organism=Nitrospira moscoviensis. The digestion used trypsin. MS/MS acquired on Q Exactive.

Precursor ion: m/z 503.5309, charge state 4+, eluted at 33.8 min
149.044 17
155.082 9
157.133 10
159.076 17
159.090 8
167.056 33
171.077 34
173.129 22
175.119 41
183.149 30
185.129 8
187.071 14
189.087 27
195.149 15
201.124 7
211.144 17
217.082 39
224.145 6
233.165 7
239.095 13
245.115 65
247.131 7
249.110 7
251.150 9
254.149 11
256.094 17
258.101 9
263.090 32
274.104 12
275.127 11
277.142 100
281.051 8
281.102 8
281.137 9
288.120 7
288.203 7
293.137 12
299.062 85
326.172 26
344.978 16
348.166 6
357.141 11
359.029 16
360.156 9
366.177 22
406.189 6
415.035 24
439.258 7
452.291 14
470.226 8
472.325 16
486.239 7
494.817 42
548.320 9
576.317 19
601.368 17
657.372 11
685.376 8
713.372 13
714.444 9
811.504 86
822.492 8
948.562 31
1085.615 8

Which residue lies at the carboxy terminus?
Arginine, R.

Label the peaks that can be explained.
y(1) = 175.119, y(2) = 288.203, y(4) = 472.325, y(5) = 601.368, y(6) = 714.444, y(7) = 811.504, y(8) = 948.562, y(9) = 1085.615, y(11)++ = 657.372, b(2) = 217.082, b(3) = 288.120, b(4)-H2O = 357.141, b(5)-H2O = 470.226, a(2) = 189.087, DAS-H2O internal = 256.094, DAS internal = 274.104, PID internal = 326.172, DLH internal = 366.177, LPID internal = 439.258, PIDLH internal = 576.317, PIDLHH internal = 713.372

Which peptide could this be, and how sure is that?
TDASLPIDLHHPLEALLR
Conf.: almost certain